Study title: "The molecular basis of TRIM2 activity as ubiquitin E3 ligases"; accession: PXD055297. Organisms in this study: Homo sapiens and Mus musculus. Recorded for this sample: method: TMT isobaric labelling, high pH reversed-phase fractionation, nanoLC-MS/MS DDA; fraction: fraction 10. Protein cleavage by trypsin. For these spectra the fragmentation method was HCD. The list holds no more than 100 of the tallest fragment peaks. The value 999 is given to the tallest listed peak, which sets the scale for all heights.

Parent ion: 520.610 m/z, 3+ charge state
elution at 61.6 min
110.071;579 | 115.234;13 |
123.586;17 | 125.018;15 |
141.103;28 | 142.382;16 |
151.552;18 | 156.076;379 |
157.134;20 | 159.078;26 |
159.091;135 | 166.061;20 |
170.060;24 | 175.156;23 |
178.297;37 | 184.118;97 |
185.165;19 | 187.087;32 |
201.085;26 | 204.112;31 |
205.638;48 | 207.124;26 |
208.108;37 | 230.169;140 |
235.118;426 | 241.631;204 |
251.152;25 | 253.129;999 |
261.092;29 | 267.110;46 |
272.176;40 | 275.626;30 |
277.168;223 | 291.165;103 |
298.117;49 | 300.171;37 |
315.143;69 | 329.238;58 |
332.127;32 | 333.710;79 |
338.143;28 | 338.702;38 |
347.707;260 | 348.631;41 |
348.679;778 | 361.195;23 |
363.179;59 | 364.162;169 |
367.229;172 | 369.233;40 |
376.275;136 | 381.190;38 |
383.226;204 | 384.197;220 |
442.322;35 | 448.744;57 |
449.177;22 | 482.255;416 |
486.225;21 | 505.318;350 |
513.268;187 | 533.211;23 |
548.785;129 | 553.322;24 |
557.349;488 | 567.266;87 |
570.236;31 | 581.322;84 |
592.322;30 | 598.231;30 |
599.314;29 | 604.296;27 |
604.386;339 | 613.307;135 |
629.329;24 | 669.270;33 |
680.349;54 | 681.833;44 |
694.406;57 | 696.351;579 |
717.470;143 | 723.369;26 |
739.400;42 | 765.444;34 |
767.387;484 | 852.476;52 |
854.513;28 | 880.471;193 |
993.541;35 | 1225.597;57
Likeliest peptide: [TMT6plex]-HDVDALLWQPH (99%)
PTMs: a TMT 6/10/11-plex tag on the N-terminus
Explained intensity: 61%
Neutral mass: 1558.808 Da
Specificity: one end was not made by the enzyme
Peak labels: 110.071 immonium H, 156.076 y1, 159.091 immonium W, 184.118 b1++, 230.169 cleaved tag, 235.118 y2-H2O, 241.631 b2++, 253.129 y2, 272.176 int LW-CO, 275.626 y4-NH3++, 291.165 b3++, 300.171 int LW, 315.143 int WQ, 348.679 b4++, 363.179 y3-H2O, 364.162 y3-NH3, 367.229 b1, 381.190 y3, 384.197 b5++, 482.255 b2, 567.266 y4, 581.322 b3, 680.349 y5, 696.351 b4, 767.387 b5, 852.476 a6, 880.471 b6